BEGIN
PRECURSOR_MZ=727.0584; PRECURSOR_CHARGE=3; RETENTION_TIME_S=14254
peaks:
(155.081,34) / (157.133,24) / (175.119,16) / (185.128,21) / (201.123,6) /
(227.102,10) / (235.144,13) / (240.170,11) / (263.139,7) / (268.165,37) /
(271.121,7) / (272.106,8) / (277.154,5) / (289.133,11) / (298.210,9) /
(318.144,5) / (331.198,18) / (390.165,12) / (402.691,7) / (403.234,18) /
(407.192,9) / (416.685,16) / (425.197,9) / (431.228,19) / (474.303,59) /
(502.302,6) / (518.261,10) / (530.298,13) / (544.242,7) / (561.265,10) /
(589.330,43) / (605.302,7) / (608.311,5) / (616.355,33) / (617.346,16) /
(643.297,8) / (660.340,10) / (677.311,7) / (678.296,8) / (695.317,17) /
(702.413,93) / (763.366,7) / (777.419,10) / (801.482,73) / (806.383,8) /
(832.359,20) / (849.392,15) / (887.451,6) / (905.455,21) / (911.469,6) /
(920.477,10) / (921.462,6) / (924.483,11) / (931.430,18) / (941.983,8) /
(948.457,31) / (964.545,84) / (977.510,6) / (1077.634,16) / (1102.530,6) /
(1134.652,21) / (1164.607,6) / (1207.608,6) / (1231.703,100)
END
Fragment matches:
m/z 1231.703: y11+
m/z 702.413: y6+
m/z 964.545: y8+
m/z 801.482: y7+
m/z 474.303: y4+
m/z 589.330: y5+
m/z 268.165: int PGL
m/z 155.081: int PG
m/z 616.355: y11++
m/z 948.457: b7+
m/z 1134.652: y10+
m/z 832.359: b6-NH3+
m/z 431.228: int PGLY
m/z 931.430: b7-NH3+
m/z 1077.634: y9+
m/z 416.685: b6-NH3++
m/z 175.119: y1+
m/z 849.392: b6+
m/z 530.298: int PGLYV
m/z 235.144: int YV-CO
m/z 390.165: int PEY
m/z 289.133: b2+
m/z 561.265: int PEYK[Carbamyl]
m/z 227.102: int PE
m/z 518.261: int KPEY
m/z 425.197: b6++
m/z 678.296: b5+
m/z 272.106: b2-NH3+
m/z 271.121: b2-H2O+
m/z 263.139: int YV
m/z 201.123: int SI
m/z 1102.530: b9+
m/z 608.311: b10++
m/z 277.154: int LY
Plausible peptides:
  C[Carbamidomethyl]KPEYK[Carbamyl]VPGLYVIDSIVR - 95%
PTMs: carbamidomethylation on C1 and carbamylation on K6; Molecular formula: C99H159N25O28S; Mass error: +1.2 ppm; Explained intensity: 74%; Neutral mass: 2178.153 Da; Order not shown by the fragments: C1-K2, P3-Y5, S15-V17

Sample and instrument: Species: Homo sapiens. Experimental condition: strain: LoVo. Enzymatic digestion was performed using trypsin. Fragmentation technique: HCD.